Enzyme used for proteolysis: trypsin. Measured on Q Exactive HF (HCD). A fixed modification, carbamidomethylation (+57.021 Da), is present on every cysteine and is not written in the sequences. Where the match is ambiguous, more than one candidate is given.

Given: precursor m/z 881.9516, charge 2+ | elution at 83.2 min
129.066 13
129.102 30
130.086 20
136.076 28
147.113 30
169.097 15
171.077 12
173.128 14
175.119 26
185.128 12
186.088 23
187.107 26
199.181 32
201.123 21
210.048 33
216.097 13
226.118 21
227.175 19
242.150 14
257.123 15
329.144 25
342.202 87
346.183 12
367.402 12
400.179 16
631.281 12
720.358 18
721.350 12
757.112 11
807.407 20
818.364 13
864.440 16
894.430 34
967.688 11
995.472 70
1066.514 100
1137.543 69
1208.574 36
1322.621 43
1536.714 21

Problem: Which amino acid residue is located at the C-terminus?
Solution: Arginine, symbol R.

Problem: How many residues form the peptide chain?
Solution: 19 amino acid residues.

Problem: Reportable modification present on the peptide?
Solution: No, none.

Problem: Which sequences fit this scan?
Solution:
1. LLDVNAAATSSSTSVGGGR (99%)

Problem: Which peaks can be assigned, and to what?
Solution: {"y1": 175.12, "y4": 346.18, "y8": 720.36, "y9": 807.41, "y10": 894.43, "y11": 995.47, "y12": 1066.51, "y13": 1137.54, "y14": 1208.57, "y15": 1322.62, "y17": 1536.71, "b2": 227.18, "b3": 342.20, "a2": 199.18, "SV-H2O internal": 169.10, "NA internal": 186.09, "SV internal": 187.11, "NAA internal": 257.12, "DVN internal": 329.14, "DVNA internal": 400.18}

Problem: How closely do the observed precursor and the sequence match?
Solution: The m/z should be 881.9501 in theory, so the error is +1.7 ppm.

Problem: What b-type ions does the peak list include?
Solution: b2 and b3.

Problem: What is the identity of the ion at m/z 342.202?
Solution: m/z 342.202, ion b3, the first 3 residues (LLD), charge 1+.

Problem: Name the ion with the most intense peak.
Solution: It is y12 at m/z 1066.514: the last 12 residues (ATSSSTSVGGGR), charge 1+.